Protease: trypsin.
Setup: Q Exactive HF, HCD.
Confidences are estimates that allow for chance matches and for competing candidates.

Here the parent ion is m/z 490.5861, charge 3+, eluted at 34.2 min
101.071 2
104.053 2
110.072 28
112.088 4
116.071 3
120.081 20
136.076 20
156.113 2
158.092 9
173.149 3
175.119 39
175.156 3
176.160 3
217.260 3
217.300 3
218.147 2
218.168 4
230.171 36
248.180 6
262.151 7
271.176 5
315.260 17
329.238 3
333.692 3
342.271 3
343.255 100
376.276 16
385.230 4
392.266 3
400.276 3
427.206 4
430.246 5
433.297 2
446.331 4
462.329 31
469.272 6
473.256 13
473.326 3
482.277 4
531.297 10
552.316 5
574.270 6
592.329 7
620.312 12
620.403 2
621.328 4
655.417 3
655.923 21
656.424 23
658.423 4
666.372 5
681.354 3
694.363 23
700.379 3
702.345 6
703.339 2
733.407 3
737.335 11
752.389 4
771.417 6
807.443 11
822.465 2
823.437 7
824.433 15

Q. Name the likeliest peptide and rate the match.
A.
#1 (tmt)-ENFIYFHDR | very strong, 99%

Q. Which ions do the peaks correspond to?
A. 110.072 -> immonium H, 112.088 -> immonium R-NH3, 120.081 -> immonium F, 136.076 -> immonium Y, 158.092 -> y1-NH3, 175.119 -> y1, 230.171 -> whole tag, 427.206 -> y3, 473.256 -> b2, 574.270 -> y4, 592.329 -> a3, 733.407 -> b4, 737.335 -> y5

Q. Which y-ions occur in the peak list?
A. y1, y3, y4 and y5.